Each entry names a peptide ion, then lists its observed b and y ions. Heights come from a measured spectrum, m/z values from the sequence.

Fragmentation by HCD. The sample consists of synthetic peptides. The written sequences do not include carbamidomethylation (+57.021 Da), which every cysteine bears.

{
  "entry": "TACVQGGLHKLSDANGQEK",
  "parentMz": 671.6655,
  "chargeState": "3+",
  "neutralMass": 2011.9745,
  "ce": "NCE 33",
  "mz_values": [147.113, 173.092, 276.155, 333.123, 432.191, 461.235, 526.769, 545.280, 560.250, 575.278, 583.311, 613.810, 646.315, 698.863, 727.373, 761.342, 791.403, 840.937, 848.374, 920.952, 956.471, 961.458, 1089.553, 1226.612, 1453.739],
  "intensity_values": [6, 42, 11, 34, 6, 12, 2, 8, 1, 9, 2, 18, 31, 8, 71, 15, 55, 87, 39, 100, 13, 41, 19, 9, 4],
  "ann": ["y1", "b2", "y2", "b3", "b4", "y4", "b10 2+", "y10 2+", "b5", "y5", "b11 2+", "y11 2+", "y6", "y13 2+", "y14 2+", "y7", "y15 2+", "y16 2+", "y8", "y17 2+", "y18 2+", "y9", "y10", "y11", "y14"]
}

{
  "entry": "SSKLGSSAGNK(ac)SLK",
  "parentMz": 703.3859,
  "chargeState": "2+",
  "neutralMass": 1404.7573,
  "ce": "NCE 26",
  "mz_values": [147.113, 175.071, 260.197, 303.166, 347.229, 380.222, 416.250, 473.272, 517.334, 560.304, 616.354, 630.333, 631.377, 647.336, 659.870, 688.399, 718.373, 759.436, 846.468, 889.437, 933.500, 990.521, 1059.543, 1103.605, 1146.575, 1231.700, 1259.659],
  "intensity_values": [6, 2, 4, 20, 6, 2, 45, 13, 4, 8, 47, 2, 2, 4, 8, 19, 6, 15, 21, 2, 21, 100, 3, 55, 3, 2, 4],
  "ann": ["y1", "b2", "y2", "b3", "y3", "y7 2+", "b4", "b5", "y4", "b6", "y12 2+", "b13 2+", "y5", "b7", "y13 2+", "y6", "b8", "y7", "y8", "b10", "y9", "y10", "b11", "y11", "b12", "y12", "b13"]
}

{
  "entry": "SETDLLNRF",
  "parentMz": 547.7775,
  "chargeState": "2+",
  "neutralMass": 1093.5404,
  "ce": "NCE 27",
  "mz_values": [166.086, 217.082, 318.130, 322.187, 331.703, 433.157, 436.230, 439.740, 465.238, 546.241, 549.314, 659.325, 662.398, 777.425, 878.473, 929.469],
  "intensity_values": [4, 100, 13, 7, 2, 16, 49, 10, 4, 9, 73, 2, 41, 39, 86, 2],
  "ann": ["y1", "b2", "b3", "y2", "y5 2+", "b4", "y3", "y7 2+", "b8 2+", "b5", "y4", "b6", "y5", "y6", "y7", "b8"]
}

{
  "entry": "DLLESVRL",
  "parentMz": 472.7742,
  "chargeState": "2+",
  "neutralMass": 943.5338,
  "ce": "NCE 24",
  "mz_values": [132.102, 229.118, 288.203, 342.202, 358.719, 387.271, 407.227, 415.261, 471.245, 474.303, 558.277, 603.346, 716.430, 813.446],
  "intensity_values": [7, 67, 6, 22, 37, 8, 10, 3, 12, 57, 2, 98, 100, 4],
  "ann": ["y1", "b2", "y2", "b3", "y6 2+", "y3", "b7 2+", "y7 2+", "b4", "y4", "b5", "y5", "y6", "b7"]
}

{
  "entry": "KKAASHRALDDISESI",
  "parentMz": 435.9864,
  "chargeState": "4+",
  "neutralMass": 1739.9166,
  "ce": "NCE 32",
  "mz_values": [110.071, 129.102, 132.102, 219.134, 257.197, 328.234, 360.209, 398.551, 399.271, 465.256, 482.296, 508.271, 539.809, 597.323, 653.865, 697.381, 761.902],
  "intensity_values": [3, 29, 55, 27, 5, 2, 2, 34, 1, 4, 4, 1, 8, 100, 31, 17, 12],
  "ann": ["imm H", "b2 2+", "y1", "y2", "b2", "b3", "b10 3+", "b11 3+", "b4", "b13 3+", "b9 2+", "b14 3+", "b10 2+", "b11 2+", "b12 2+", "b13 2+", "b14 2+"]
}

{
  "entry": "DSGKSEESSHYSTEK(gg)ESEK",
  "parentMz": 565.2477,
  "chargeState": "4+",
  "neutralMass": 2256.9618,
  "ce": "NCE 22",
  "mz_values": [147.113, 203.066, 363.187, 367.154, 367.688, 432.209, 492.230, 509.230, 522.715, 552.245, 589.587, 604.257, 607.780, 624.269, 632.601, 647.763, 676.310, 685.975, 698.287, 704.626, 714.986, 733.300, 762.808],
  "intensity_values": [16, 16, 35, 6, 57, 8, 62, 11, 6, 10, 62, 20, 10, 14, 27, 11, 11, 100, 32, 40, 19, 10, 60],
  "ann": ["y1", "b2", "y3", "b7 2+", "y5 2+", "y6 2+", "y4", "y12 3+", "b10 2+", "y13 3+", "b15 3+", "b6", "y9 2+", "y15 3+", "b16 3+", "b12 2+", "y10 2+", "y17 3+", "b13 2+", "b18 3+", "y18 3+", "b7", "b14 2+"]
}

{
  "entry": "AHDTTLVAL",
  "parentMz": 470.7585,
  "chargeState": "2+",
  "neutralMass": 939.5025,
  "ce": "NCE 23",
  "mz_values": [132.102, 203.139, 209.103, 302.207, 320.158, 324.130, 369.693, 405.211, 425.178, 526.226, 639.310, 738.378, 809.415],
  "intensity_values": [39, 81, 1, 4, 3, 1, 23, 14, 2, 6, 62, 100, 45],
  "ann": ["y1", "y2", "b2", "y3", "b6 2+", "b3", "b7 2+", "b8 2+", "b4", "b5", "b6", "b7", "b8"]
}